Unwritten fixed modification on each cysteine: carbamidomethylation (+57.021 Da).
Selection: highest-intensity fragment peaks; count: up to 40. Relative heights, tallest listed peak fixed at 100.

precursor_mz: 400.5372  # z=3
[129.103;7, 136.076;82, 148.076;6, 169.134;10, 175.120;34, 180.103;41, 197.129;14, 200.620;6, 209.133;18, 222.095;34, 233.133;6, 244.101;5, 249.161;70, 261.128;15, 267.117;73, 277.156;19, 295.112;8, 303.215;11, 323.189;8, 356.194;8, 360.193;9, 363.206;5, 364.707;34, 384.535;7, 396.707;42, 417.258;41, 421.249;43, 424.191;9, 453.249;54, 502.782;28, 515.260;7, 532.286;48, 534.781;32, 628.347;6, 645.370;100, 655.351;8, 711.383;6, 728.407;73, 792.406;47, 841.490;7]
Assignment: MYLM[+15.9949]LDNKR (99%)
PTMs: oxidation on M4
Elemental formula: C51H86N14O15S2
Calculated mass: 1198.5839 Da
Explained intensity: 85%
Bond coverage: 8 of 8
From protein: Signal transducer and activator of transcription 1-alpha/beta (STAT1, P42224)
Observed mass: 1198.590 Da
Annotation:
[129.103;7 unassigned, 136.076;82 imm(Y), 148.076;6 unassigned, 169.134;10 unassigned, 175.120;34 y1, 180.103;41 unassigned, 197.129;14 unassigned, 200.620;6 y3-NH3++, 209.133;18 y3++, 222.095;34 unassigned, 233.133;6 internal LM[+15.9949]-CO, 244.101;5 unassigned, 249.161;70 internal YL-CO, 261.128;15 internal LM[+15.9949], 267.117;73 a2, 277.156;19 internal YL, 295.112;8 b2, 303.215;11 y2, 323.189;8 y5++, 356.194;8 unassigned, 360.193;9 unassigned, 363.206;5 unassigned, 364.707;34 y6-CH4SO++, 384.535;7 unassigned, 396.707;42 y6++, 417.258;41 y3, 421.249;43 y7-CH4SO++, 424.191;9 internal YLM[+15.9949], 453.249;54 y7++, 502.782;28 y8-CH4SO++, 515.260;7 y4-NH3, 532.286;48 y4, 534.781;32 y8++, 628.347;6 y5-NH3, 645.370;100 y5, 655.351;8 unassigned, 711.383;6 unassigned, 728.407;73 y6-CH4SO, 792.406;47 y6, 841.490;7 y7-CH4SO]

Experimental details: The material is from Homo sapiens. Enzymatic digestion was performed using trypsin. Fragmentation: HCD.